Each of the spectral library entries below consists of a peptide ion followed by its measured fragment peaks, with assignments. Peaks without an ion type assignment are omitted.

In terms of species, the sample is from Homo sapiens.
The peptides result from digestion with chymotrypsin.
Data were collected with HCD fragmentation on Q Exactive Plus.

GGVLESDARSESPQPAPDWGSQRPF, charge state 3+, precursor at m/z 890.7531
101.071 [9] <immonium Q>
120.081 [8] <immonium F>
141.102 [13] <internal PA-28>
159.091 [7] <immonium W>
169.097 [15] <internal PA>
213.087 [7] <internal PD>
214.118 [30] <b3>
226.118 [30] <internal PQ>
243.133 [9] <internal LE>
263.138 [15] <y2>
299.208 [6] <a4>
327.201 [11] <b4>
456.244 [8] <b5>
545.258 [50] <y9^2>
594.777 [6] <b12^2>
629.303 [29] <y11^2>
691.352 [25] <y6>
698.824 [7] <b14-17^2>
707.330 [20] <b14^2>
741.854 [9] <y13^2>
877.428 [35] <y7>
885.432 [9] <b9>
1006.973 [10] <y18^2>
1064.500 [7] <y19^2>
1089.512 [100] <y9>
1101.511 [23] <b11>
1108.004 [27] <y20^2>
1160.530 [14] <y10>
1164.018 [6] <y21-17^2>
1170.528 [7] <b12-18>
1172.537 [23] <y21^2>
1188.546 [39] <b12>
1257.596 [73] <y11>
1385.654 [9] <y12>
1413.678 [26] <b14>
1581.724 [13] <b16>
Posterior probability: 0.99